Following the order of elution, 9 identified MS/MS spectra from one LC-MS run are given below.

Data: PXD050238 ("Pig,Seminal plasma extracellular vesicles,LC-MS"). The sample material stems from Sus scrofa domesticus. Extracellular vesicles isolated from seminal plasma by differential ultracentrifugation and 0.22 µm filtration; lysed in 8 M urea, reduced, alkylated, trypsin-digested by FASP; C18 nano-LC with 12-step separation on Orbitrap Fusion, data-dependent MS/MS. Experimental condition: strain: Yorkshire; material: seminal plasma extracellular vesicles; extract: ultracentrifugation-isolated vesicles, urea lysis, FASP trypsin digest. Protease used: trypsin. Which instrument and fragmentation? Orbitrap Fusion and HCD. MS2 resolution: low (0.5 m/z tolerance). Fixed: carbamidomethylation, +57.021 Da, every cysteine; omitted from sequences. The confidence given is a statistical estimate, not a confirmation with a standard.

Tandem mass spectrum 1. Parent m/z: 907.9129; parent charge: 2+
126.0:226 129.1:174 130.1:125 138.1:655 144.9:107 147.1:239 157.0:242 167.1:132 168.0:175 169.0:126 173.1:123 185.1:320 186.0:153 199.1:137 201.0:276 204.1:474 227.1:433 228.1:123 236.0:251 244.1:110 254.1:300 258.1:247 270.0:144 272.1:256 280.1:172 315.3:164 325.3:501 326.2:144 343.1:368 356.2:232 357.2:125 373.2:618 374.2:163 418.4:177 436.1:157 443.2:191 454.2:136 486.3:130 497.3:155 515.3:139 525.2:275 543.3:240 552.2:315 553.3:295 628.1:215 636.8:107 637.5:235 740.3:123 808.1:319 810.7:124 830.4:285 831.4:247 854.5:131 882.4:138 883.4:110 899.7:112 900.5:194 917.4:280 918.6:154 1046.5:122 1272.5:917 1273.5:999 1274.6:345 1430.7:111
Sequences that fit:
- EAPSSAPEESPCSLPEK | secure, 99%
Fragment annotation: y1-H2O 129.1, y1 147.1, a2 173.1, b2 201.0, y2-H2O 258.1, b3-H2O 280.1, y3-NH3 356.2, y3 373.2, y3 13C 374.2, b5-H2O 454.2, y4 486.3, b6-H2O 525.2, b6 543.3, y11++ 636.8, y15++ 808.1, y7 830.4, y8 917.4, y9 1046.5, y11 1272.5, y13 1430.7

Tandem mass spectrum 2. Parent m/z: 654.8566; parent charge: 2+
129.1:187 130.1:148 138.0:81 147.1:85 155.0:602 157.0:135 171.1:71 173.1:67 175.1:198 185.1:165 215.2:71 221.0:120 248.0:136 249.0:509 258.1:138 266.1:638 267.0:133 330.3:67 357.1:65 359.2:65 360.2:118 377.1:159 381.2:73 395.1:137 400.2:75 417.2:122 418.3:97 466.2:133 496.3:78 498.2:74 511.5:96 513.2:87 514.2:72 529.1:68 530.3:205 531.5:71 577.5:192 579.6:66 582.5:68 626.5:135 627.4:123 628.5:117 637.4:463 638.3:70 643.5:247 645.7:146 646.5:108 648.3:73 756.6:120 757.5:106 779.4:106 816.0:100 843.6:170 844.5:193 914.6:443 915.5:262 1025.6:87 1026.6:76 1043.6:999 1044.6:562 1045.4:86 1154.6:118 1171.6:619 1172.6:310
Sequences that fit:
- HQEASILLQNR | secure, 99%
Fragment annotation: y1-H2O 157.0, y1 175.1, b2-NH3 249.0, b2 266.1, b3-H2O 377.1, b3 395.1, y3-NH3 400.2, y3 417.2, b4 466.2, y4 530.3, y10-H2O++ 577.5, y5 643.5, parent-H2O++ 645.7, b6-H2O 648.3, y6 756.6, b7 779.4, y7 843.6, y8 914.6, y8 13C 915.5, y9-H2O 1025.6, y9 1043.6, y9 13C 1044.6, y10-NH3 1154.6, y10 1171.6, y10 13C 1172.6

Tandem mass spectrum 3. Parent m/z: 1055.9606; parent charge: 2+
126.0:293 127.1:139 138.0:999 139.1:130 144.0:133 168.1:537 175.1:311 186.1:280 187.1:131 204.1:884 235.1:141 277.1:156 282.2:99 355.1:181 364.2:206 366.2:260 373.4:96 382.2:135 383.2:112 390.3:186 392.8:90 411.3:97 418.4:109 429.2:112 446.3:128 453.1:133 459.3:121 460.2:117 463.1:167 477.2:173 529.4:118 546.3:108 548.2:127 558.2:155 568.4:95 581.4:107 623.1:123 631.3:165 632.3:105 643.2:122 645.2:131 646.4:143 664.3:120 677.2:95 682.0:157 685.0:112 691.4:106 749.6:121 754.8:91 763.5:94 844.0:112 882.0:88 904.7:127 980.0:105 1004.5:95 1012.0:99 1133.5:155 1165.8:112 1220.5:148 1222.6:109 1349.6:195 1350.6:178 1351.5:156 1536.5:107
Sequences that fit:
- VSM(ox)ELSVESEDEDVQNER | probable, 90%
Fragment annotation: y1 175.1, b2 187.1, b4 463.1, y4 546.3, a5 548.2, b5-H2O or y9-H2O++ 558.2, y5 or b6-H2O 645.2, y8 1004.5, y9 1133.5, y10 1220.5, b11 1222.6, y11 1349.6, y11 13C 1350.6

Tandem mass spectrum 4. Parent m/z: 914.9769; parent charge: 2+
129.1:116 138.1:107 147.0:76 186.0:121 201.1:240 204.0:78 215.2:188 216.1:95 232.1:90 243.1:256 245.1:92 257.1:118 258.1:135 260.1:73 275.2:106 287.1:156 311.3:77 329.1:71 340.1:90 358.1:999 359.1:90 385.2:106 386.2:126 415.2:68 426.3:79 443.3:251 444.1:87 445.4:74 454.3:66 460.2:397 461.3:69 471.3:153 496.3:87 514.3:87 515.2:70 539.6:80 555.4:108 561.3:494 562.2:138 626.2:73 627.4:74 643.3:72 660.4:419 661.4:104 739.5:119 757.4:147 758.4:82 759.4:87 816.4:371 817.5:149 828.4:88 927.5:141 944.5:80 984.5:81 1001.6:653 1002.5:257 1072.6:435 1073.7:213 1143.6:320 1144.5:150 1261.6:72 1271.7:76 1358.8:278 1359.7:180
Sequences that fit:
- LEDISQAAGQGVVTGQQK | secure, 99%
Fragment annotation: y1-H2O 129.1, y1 147.0, a2 215.2, b2 243.1, y2-H2O 257.1, y2-NH3 258.1, y2 275.2, b3-H2O 340.1, b3 358.1, b3 13C 359.1, y3-H2O 385.2, y3-NH3 386.2, a4 443.3, b4-NH3 454.3, y4 460.2, y4 13C 461.3, b4 471.3, y5 561.3, y5 13C 562.2, y13-H2O++ 627.4, y6-NH3 643.3, y6 660.4, y6 13C 661.4, b7-H2O 739.5, b7 757.4, b7 13C 758.4, y7 759.4, y8 816.4, y8 13C 817.5, b8 828.4, y9-NH3 927.5, y9 944.5, y10-NH3 984.5, y10 1001.6, y10 13C 1002.5, y11 1072.6, y11 13C 1073.7, y12 1143.6, y12 13C 1144.5, y13 1271.7, y14 1358.8, y14 13C 1359.7

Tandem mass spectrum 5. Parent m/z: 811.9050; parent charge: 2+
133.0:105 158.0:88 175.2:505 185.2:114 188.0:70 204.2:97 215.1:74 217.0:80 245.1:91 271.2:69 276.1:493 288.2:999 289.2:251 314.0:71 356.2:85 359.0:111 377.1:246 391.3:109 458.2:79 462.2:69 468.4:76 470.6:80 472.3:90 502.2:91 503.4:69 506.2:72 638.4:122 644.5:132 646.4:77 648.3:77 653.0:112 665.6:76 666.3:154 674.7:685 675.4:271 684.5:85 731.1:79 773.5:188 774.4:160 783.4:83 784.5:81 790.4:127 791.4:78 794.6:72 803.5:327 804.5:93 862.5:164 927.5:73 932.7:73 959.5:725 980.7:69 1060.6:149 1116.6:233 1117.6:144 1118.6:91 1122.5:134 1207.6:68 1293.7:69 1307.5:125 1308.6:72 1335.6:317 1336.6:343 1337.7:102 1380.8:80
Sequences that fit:
- CDTIGFRPTASEIR | probable, 90%
Fragment annotation: a1 133.0, y1-NH3 158.0, y1 175.2, y2-NH3 271.2, b2 276.1, y2 288.2, b3-H2O 359.0, b3 377.1, a4 462.2, b4-H2O 472.3, a6 666.3, y12++ 674.7, y7 773.5, y10-NH3 1116.6, y10-NH3 13C 1117.6, b12 1335.6

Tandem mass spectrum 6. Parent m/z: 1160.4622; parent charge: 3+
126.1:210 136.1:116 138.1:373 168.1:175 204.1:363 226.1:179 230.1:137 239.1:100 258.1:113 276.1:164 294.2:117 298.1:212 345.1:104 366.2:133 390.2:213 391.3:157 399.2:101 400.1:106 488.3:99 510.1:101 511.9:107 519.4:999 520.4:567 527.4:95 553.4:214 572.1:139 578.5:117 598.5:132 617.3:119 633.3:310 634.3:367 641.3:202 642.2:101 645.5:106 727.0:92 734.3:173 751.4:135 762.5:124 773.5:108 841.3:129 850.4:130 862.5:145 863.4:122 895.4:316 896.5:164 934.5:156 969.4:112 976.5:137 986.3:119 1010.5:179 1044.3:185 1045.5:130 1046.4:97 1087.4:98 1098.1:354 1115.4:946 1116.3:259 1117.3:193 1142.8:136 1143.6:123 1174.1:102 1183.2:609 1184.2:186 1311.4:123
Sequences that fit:
- NCHCDNGWAPPYCDTTGYGGSVDSGPTYNEK | probable, 90%
Fragment annotation: imm Y 136.1, b2++ 138.1, y2-H2O or b2-NH3 258.1, y2 276.1, y3 390.2, y4 553.4, b4 572.1, y6-NH3 734.3, y6 751.4, b7-NH3 841.3, y8 895.4, y8 13C 896.5, y9 1010.5, b8 1044.3, b8 13C 1045.5, b9 1115.4, b9 13C 1116.3, b20++ 1142.8, y22++ 1183.2, y24++ 1311.4

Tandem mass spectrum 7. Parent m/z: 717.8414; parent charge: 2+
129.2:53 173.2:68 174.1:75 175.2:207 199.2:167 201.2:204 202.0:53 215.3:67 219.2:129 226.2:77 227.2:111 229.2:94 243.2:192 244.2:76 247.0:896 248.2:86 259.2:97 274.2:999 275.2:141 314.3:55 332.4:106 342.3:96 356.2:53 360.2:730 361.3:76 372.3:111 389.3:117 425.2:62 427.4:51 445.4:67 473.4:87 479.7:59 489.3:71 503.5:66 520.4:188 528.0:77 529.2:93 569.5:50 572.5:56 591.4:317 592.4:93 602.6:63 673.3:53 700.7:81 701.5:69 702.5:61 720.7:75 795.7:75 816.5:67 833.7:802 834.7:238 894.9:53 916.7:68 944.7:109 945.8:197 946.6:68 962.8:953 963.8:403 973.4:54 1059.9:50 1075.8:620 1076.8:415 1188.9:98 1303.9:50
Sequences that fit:
- MDILENQAMDVR | secure, 99%
Fragment annotation: y1 175.2, a2 219.2, b2-H2O 229.2, b2 247.0, y2 274.2, a3 332.4, b3-H2O 342.3, b3 360.2, b3 13C 361.3, y3-NH3 372.3, y3 389.3, a4 445.4, b4 473.4, y4-NH3 503.5, y4 520.4, y5 591.4, y5 13C 592.4, b5 602.6, y7 833.7, y7 13C 834.7, y8-H2O 944.7, y8 962.8, y8 13C 963.8, y9 1075.8, y9 13C 1076.8, y10 1188.9, y11 1303.9

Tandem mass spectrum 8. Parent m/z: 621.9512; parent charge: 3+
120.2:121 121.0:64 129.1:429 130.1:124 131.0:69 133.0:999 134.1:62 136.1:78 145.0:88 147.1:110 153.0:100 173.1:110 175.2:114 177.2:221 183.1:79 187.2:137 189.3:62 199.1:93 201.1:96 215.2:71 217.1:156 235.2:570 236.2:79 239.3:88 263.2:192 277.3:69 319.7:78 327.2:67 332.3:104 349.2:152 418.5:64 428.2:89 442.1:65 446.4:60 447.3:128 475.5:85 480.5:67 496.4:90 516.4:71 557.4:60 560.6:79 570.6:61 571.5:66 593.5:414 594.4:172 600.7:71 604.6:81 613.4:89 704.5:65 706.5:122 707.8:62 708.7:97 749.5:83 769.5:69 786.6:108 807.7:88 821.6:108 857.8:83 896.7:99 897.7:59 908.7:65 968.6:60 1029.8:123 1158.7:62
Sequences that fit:
- DFKPTCM(ox)FDIPFSDK | secure, 99%
Fragment annotation: imm F 120.2, y1-H2O 129.1, y1 147.1, y3++ 175.2, a2 235.2, b2 263.2, y3-NH3 332.3, y3 349.2, y4 496.4, y5 593.5, y5 13C 594.4, y6 706.5, b6 749.5, y7 821.6, b7 896.7, b7 13C 897.7, y8 968.6, b9 1158.7

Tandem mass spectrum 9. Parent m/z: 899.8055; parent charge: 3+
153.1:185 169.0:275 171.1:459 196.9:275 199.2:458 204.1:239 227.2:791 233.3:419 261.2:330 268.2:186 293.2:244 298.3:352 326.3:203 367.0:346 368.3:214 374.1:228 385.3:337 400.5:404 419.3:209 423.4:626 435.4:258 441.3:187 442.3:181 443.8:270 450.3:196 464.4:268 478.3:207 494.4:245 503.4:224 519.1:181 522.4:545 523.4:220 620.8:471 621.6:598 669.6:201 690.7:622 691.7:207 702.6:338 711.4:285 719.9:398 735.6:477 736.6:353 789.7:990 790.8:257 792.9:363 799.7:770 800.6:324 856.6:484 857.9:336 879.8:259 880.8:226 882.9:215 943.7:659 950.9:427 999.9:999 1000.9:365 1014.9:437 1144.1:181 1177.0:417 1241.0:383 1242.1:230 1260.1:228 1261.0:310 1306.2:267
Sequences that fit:
- VPEPVPAVPLPYPTPEASGPPSVM(ox)PR | secure, 99%
Fragment annotation: a3 298.3, b3 326.3, y7++ 400.5, y3 419.3, b4 423.4, b5 522.4, b5 13C 523.4, b7 690.7, b7 13C 691.7, y6 702.6, y14++ 719.9, b8 789.7, b8 13C 790.8, y7 799.7, y7 13C 800.6, y8 856.6, y9 943.7, b10 999.9, b10 13C 1000.9, y10 1014.9, y12 1241.0, y12 13C 1242.1, b12 1260.1